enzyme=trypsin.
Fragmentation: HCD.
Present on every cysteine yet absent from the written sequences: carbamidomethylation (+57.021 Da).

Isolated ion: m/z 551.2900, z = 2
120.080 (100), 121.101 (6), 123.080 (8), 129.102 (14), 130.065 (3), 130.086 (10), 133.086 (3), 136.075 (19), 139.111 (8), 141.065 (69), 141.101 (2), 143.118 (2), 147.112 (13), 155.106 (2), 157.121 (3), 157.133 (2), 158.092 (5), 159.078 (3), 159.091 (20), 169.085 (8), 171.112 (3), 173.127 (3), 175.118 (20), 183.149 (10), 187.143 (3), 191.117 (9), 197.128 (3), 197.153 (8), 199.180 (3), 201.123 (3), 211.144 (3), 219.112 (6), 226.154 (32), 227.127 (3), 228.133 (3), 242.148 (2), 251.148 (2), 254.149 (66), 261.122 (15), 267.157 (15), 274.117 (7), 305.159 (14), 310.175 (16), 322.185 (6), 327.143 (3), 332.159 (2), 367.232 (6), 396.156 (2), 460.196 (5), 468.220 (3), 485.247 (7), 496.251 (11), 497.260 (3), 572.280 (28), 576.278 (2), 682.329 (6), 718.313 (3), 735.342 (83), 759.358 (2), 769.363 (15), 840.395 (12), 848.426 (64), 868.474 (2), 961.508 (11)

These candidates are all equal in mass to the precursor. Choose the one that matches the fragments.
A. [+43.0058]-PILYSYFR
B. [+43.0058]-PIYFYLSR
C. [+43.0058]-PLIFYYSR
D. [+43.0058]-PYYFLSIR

A, which is [+43.0058]-PILYSYFR. The number of matched b and y ions is 10 for A, 5 for B, 7 for C and 3 for D.

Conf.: 99%
Fragment ions: 120.080 is imm F | 735.342 is y5 | 141.065 is b1 | 254.149 is b2 | 848.426 is y6 | 226.154 is a2 | 572.280 is y4 | 175.118 is y1 | 136.075 is imm Y | 305.159 is y2-NH3 | 961.508 is y7 | 485.247 is y3 | 367.232 is b3 | 322.185 is y2 | 158.092 is y1-NH3 | 468.220 is y3-NH3 | 718.313 is y5-NH3